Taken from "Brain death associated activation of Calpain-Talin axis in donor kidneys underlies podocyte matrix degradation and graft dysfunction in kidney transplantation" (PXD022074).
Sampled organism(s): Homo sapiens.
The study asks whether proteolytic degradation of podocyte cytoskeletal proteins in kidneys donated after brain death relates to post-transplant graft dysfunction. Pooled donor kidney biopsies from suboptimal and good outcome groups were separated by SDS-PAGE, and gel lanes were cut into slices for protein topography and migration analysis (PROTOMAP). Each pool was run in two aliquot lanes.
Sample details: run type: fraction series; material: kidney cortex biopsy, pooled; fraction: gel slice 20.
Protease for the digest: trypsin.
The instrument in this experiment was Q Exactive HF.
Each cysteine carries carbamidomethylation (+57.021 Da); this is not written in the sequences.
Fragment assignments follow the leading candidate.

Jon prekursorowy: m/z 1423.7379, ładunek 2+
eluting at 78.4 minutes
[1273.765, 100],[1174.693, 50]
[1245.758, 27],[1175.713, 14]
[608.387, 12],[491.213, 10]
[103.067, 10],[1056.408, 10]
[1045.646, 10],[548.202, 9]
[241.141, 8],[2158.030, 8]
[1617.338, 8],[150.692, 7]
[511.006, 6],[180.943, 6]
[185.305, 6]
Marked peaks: b6 (608.387), b10 (1045.646), b11 (1174.693), b12 (1273.765), int. PTYE (491.213)
Best match: IRLGPAPLNLEVPTYEFTSDDMVIVG - tentative, 60%